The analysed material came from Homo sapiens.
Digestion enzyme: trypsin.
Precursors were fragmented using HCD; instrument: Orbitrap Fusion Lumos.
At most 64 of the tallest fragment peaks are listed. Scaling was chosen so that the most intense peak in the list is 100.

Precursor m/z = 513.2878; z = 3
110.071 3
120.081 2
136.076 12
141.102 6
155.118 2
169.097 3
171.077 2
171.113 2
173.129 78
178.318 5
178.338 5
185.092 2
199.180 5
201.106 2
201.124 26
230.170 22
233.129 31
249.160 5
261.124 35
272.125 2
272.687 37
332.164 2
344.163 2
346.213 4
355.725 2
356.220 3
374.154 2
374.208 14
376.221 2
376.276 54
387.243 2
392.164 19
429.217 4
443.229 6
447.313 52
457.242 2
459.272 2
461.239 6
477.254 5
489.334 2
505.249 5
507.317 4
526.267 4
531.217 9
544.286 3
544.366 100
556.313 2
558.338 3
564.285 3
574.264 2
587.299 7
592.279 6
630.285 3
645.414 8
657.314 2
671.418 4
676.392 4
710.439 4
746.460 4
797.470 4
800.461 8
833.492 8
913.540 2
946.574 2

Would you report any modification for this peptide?
Yes, the peptide has a TMT 6/10/11-plex tag on K12.

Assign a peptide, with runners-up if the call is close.
TVMPYISTTPAK[TMT6plex]
Chance of being right: 99%

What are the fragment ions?
136.076 [immonium Y], 141.102 [int(PA-CO)], 169.097 [int(PA)], 173.129 [a2+], 201.124 [b2+], 230.170 [tag ion], 233.129 [int(PY-CO)], 261.124 [int(PY)], 272.687 [y3++], 332.164 [b3+], 374.208 [int(PYI)], 376.276 [y1+], 392.164 [int(MPY)], 429.217 [b4+], 447.313 [y2+], 461.239 [int(PYIS)], 505.249 [int(MPYI)], 544.366 [y3+], 564.285 [a5+], 574.264 [b5-H2O+], 592.279 [b5+], 645.414 [y4+], 746.460 [y5+], 833.492 [y6+], 946.574 [y7+]

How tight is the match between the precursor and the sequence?
Using the theoretical m/z of 513.2881, one obtains an error of -0.6 ppm.

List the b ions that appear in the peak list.
b2, b3, b4 and b5.